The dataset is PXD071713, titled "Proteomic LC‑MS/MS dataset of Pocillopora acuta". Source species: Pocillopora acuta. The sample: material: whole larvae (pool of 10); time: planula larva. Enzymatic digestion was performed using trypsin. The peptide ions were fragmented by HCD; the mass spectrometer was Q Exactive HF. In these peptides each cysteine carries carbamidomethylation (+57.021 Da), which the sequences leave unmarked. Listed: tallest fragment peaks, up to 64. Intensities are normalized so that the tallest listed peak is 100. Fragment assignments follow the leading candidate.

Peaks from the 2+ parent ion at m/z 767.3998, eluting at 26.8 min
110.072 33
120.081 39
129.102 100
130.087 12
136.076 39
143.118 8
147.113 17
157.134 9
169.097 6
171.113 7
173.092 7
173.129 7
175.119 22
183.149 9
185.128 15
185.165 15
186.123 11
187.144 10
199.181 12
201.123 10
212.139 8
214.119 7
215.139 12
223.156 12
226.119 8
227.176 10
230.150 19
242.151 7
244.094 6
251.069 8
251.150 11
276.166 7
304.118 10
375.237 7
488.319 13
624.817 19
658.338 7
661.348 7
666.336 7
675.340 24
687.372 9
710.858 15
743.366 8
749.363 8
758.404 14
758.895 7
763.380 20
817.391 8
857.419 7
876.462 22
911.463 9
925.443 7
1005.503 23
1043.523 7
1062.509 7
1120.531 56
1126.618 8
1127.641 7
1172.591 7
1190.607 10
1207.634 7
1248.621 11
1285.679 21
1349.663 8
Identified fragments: y1 175.119 | y2 276.166 | y3 375.237 | y4 488.319 | y6 763.380 | y7 876.462 | y8 1005.503 | y9 1120.531 | y10 1248.621 | y10(2+) 624.817 | y11 1349.663 | y11(2+) 675.340 | y12(2+) 710.858 | b2 185.128 | b6 658.338 | y11-H2O(2+) 666.336 | a2 157.134 | prec-H2O(2+) 758.404 | prec-NH3(2+) 758.895
Top candidate: IATKDELCDIVTR, near certain
Molecular formula: C64H112N18O23S
Mass error: -1.2 ppm
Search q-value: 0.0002
Order not shown by the fragments: C8-D9